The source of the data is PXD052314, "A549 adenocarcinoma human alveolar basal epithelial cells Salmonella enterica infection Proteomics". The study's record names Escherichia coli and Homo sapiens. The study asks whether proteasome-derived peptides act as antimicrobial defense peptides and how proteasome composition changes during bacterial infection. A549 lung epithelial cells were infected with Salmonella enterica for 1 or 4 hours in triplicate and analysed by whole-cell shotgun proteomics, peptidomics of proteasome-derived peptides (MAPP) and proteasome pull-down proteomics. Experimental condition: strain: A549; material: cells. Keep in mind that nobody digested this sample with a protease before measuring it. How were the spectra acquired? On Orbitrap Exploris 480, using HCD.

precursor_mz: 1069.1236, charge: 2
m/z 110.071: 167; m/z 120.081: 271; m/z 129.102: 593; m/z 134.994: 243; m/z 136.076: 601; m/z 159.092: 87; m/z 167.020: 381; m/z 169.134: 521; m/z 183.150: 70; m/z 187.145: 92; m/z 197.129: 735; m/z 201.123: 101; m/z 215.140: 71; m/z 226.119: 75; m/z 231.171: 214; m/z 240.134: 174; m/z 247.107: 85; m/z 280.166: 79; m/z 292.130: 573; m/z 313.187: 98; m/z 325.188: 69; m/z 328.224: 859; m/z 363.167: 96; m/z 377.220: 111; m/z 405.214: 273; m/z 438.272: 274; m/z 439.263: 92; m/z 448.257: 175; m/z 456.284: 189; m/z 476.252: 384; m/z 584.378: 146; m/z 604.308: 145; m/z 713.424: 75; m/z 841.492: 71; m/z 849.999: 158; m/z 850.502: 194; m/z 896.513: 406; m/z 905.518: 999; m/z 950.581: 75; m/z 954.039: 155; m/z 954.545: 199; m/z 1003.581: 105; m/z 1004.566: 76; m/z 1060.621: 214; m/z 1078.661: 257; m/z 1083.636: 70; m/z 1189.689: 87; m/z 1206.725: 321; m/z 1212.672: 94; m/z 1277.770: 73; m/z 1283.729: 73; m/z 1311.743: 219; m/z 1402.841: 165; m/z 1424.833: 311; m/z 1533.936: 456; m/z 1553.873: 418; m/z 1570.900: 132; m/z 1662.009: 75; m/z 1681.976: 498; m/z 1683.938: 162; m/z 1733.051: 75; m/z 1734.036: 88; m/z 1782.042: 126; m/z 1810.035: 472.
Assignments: 231.171 [y2+]; 328.224 [y3+]; 456.284 [y4+]; 584.378 [y5+]; 713.424 [y6+]; 1533.936 [y13+]; 1662.009 [y14+]; 1733.051 [y15+]; 292.130 [b3+]; 405.214 [b4+]; 476.252 [b5+]; 604.308 [b6+]; 1083.636 [b10+]; 1212.672 [b11+]; 1311.743 [b12+]; 1424.833 [b13+]; 1553.873 [b14+]; 1681.976 [b15+]; 841.492 [b15++]; 1810.035 [b16+]; 905.518 [b16++]; 954.039 [b17++]; 1003.581 [b18++]; 438.272 [y4-H2O+]; 439.263 [y4-NH3+]; 896.513 [b16-H2O++]; 377.220 [a4+]; 448.257 [a5+]; 1782.042 [a16+]; 1060.621 [prec-NH3++]; 169.134 [internal-PV-CO]; 197.129 [internal-PV]; 226.119 [internal-QP]; 313.187 [internal-LAQ]; 325.188 [internal-QPV]; 136.076 [immonium Y]; 954.545 [b17++ isotope]
Possible identities:
* GAYLAQPLLREVLEKQPVL - firm
Modified residues: none | Theoretical neutral mass: 2136.2307 Da | Bonds covered: 13 of 18 | Source protein: Proteasome subunit beta type-4 (PSMB4, P28070) | Position in protein: 187-205 | Species: Homo sapiens | Measured neutral mass: 2136.233 Da | Order taken from the database: G1-Y3, P7-R10